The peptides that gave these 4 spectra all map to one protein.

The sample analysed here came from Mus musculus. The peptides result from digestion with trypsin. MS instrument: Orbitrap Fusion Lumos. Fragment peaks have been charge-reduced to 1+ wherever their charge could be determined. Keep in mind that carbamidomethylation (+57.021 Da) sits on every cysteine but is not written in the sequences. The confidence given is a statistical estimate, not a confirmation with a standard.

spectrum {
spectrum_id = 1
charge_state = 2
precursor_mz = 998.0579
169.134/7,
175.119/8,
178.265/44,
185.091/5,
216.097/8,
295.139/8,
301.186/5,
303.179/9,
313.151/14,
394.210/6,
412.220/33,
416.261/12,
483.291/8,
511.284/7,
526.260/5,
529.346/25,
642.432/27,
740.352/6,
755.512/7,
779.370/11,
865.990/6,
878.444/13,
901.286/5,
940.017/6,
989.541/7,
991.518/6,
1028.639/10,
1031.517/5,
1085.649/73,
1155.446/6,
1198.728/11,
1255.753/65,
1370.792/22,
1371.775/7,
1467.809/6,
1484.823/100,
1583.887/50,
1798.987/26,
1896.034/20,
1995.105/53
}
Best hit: VPSQVNDGLGCLIILLQR, high, 99%
Ions assigned: 169.134 is a_2; 175.119 is y_1; 185.091 is int PS; 216.097 is int SQ; 295.139 is int PSQ-H2O; 303.179 is y_2; 313.151 is int PSQ; 394.210 is b_4-H2O; 412.220 is b_4; 416.261 is y_3; 483.291 is a_5; 511.284 is b_5; 526.260 is int PSQVN; 529.346 is y_4; 642.432 is y_5; 740.352 is b_7; 755.512 is y_6; 779.370 is b_8-H2O; 940.017 is y_17-NH3²⁺; 989.541 is precursor-NH3²⁺; 1028.639 is y_8; 1085.649 is y_9; 1198.728 is y_10; 1255.753 is y_11; 1370.792 is y_12; 1467.809 is y_13-NH3; 1484.823 is y_13; 1583.887 is y_14; 1798.987 is y_16; 1896.034 is y_17; 1995.105 is precursor

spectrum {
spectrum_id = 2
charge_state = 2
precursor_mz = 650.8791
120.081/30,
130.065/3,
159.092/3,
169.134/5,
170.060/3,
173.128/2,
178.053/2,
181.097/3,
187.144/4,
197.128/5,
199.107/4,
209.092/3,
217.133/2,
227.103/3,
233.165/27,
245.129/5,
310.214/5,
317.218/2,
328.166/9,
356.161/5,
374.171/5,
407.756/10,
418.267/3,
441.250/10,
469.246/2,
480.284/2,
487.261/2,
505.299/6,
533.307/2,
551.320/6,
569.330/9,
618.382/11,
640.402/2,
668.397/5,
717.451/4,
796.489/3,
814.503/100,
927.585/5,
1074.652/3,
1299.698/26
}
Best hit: EPFIPVLSTAVK, high, 99%
Ions assigned: 120.081 is imm. F; 169.134 is int PV-CO; 197.128 is int PV; 199.107 is a_2; 209.092 is b_2-H2O; 217.133 is int PF-CO; 227.103 is b_2; 245.129 is int PF; 310.214 is int IPV; 317.218 is y_3; 356.161 is b_3-H2O; 374.171 is b_3; 407.756 is y_8²⁺; 418.267 is y_4; 469.246 is b_4-H2O; 505.299 is y_5; 569.330 is int PVLSTA; 618.382 is y_6; 717.451 is y_7; 796.489 is y_8-H2O; 814.503 is y_8; 927.585 is y_9; 1074.652 is y_10

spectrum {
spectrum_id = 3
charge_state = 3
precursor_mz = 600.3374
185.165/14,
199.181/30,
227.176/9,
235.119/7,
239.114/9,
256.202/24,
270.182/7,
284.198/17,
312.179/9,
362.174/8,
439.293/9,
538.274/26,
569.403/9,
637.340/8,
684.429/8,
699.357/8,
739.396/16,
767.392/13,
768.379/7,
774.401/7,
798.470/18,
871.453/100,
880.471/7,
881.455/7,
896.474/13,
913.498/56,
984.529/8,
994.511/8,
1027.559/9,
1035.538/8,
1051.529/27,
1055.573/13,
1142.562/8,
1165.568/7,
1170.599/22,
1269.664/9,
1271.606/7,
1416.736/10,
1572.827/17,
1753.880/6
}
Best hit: IIGVFVDALPHVPEHR, high, 99%
Ions assigned: 199.181 is a_2; 227.176 is b_2; 235.119 is int PH; 256.202 is a_3; 270.182 is int IGV; 284.198 is b_3; 312.179 is y_2; 538.274 is y_4; 637.340 is y_5; 774.401 is y_6; 871.453 is y_7; 984.529 is y_8; 1055.573 is y_9; 1170.599 is y_10; 1269.664 is y_11; 1416.736 is y_12; 1572.827 is y_14

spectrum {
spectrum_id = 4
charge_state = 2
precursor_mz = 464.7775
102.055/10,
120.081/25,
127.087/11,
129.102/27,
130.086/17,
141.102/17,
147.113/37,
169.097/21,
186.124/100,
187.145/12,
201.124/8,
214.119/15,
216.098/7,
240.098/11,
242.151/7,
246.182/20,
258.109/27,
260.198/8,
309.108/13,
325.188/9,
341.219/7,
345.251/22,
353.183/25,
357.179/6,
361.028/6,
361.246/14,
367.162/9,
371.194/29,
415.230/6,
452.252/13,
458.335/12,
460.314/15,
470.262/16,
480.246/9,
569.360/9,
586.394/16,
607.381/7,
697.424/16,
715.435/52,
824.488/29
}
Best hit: NVEQIVVK, high, 99%
Ions assigned: 102.055 is imm. E; 129.102 is y_1-H2O; 130.086 is y_1-NH3; 147.113 is y_1; 186.124 is a_2; 214.119 is b_2; 240.098 is int EQ-H2O; 242.151 is int QI; 246.182 is y_2; 258.109 is int EQ; 341.219 is int QIV; 345.251 is y_3; 353.183 is int EQI-H2O; 357.179 is int VEQ; 371.194 is int EQI; 458.335 is y_4; 470.262 is int VEQI; 586.394 is y_5; 697.424 is y_6-H2O; 715.435 is y_6

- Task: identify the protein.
  HEAT repeat-containing protein 1 (Heatr1, G3X9B1).